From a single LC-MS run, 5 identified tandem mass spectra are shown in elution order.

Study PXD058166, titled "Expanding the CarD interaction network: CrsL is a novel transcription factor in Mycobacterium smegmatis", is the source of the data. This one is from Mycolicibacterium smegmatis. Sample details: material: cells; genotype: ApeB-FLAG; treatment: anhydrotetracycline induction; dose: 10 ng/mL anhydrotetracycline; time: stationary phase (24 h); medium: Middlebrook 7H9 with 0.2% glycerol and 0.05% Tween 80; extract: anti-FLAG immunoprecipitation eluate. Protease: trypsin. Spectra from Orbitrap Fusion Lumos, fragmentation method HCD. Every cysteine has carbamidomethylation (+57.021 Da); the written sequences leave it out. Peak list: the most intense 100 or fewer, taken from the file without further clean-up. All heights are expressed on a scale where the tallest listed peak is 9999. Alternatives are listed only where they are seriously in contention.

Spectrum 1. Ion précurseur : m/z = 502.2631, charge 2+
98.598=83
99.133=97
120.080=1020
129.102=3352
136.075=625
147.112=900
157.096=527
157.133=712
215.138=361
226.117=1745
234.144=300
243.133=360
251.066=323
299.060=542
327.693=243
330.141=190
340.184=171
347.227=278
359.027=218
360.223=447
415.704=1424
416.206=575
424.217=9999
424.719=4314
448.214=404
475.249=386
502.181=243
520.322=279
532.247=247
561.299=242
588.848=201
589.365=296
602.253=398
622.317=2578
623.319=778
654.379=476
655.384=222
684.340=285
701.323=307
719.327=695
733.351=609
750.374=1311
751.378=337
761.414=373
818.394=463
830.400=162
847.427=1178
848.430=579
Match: GVPQFDNVK (confident, 99%)
Fragment annotation: 120.08 [imm. F]; 129.10 [a2]; 147.11 [y1]; 157.10 [b2]; 226.12 [internal PQ]; 360.22 [y3]; 415.70 [y7-NH3^2]; 416.21 [y7-NH3^2 isotope]; 424.22 [y7^2]; 424.72 [y7^2 isotope]; 475.25 [y4]; 602.25 [internal PQFDN]; 622.32 [y5]; 623.32 [y5 isotope]; 701.32 [internal PQFDNV]; 733.35 [y6-NH3]; 750.37 [y6]; 751.38 [y6 isotope]; 830.40 [y7-NH3]; 847.43 [y7]; 848.43 [y7 isotope]

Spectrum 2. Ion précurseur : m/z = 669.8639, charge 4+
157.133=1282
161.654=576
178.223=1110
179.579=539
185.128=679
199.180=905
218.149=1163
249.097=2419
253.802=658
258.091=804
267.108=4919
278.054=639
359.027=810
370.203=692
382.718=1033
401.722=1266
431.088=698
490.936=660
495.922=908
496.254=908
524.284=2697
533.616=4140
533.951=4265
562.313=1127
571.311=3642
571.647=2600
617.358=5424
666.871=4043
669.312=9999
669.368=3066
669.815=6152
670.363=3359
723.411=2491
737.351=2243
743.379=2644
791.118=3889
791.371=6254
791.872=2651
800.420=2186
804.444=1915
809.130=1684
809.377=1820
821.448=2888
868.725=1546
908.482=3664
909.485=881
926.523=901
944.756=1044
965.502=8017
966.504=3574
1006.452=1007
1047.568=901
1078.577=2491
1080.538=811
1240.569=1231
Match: (+42.01)-SHPGATASDRHKVVIIGSGFGGLTAAK (probable, 90%)
Fragment annotation: 218.15 [y2]; 249.10 [b2-H2O]; 267.11 [b2]; 382.72 [y8^2]; 495.92 [b14^3]; 496.25 [b14^3 isotope]; 533.62 [b15^3]; 533.95 [b15^3 isotope]; 571.31 [b16^3]; 571.65 [b16^3 isotope]; 617.36 [y7]; 743.38 [b14^2]; 821.45 [y9]; 908.48 [y10]; 909.49 [y10 isotope]; 965.50 [y11]; 966.50 [y11 isotope]; 1078.58 [y12]

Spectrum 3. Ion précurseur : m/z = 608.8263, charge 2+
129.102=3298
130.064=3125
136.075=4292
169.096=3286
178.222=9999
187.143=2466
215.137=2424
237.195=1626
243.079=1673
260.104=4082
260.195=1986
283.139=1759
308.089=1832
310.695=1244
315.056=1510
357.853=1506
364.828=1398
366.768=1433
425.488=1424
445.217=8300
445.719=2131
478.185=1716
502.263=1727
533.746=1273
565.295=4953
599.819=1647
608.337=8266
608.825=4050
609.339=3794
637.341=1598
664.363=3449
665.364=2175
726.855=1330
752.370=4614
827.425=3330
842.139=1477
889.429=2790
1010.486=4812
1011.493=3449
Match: LTIHDYLWR (confident, 98%)
Fragment annotation: 136.08 [imm. Y]; 187.14 [a2]; 215.14 [b2]; 445.22 [y6^2]; 445.72 [y6^2 isotope]; 599.82 [precursor-H2O^2]; 608.83 [precursor^2]; 637.34 [y4]; 752.37 [y5]; 889.43 [y6]

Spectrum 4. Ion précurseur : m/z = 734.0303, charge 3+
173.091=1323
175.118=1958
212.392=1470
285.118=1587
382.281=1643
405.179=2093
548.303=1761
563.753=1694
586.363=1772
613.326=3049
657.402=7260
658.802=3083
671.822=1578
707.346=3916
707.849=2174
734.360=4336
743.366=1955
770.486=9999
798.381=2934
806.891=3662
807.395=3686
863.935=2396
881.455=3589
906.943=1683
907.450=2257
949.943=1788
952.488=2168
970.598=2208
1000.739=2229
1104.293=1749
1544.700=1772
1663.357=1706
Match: ATTNSLQAAQDFAANAAHELR (probable, 90%)
Fragment annotation: 173.09 [b2]; 175.12 [y1]; 671.82 [y12^2]; 707.35 [y13^2]; 707.85 [y13^2 isotope]; 798.38 [y15-NH3^2]; 806.89 [y15^2]; 807.40 [y15^2 isotope]; 881.46 [y8]; 906.94 [y17^2]; 907.45 [y17^2 isotope]; 952.49 [y9]

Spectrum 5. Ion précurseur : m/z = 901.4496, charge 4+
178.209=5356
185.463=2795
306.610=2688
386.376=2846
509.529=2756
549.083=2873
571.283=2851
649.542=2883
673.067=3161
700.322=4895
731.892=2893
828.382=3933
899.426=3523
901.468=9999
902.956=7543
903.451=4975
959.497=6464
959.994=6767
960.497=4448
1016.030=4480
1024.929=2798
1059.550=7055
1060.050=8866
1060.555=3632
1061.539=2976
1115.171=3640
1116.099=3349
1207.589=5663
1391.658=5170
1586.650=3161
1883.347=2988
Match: ERGEVEQAQDTELSILTEIRDLLAENSNGSTGK (probable, 90%)
Fragment annotation: 571.28 [b5]; 700.32 [b6]; 828.38 [b7]; 899.43 [b8]; 959.50 [y18^2]; 959.99 [y18^2 isotope]; 960.50 [y18^2 2nd isotope]; 1016.03 [y19^2]; 1059.55 [y20^2]; 1060.05 [y20^2 isotope]; 1060.56 [y20^2 2nd isotope]; 1116.10 [y21^2]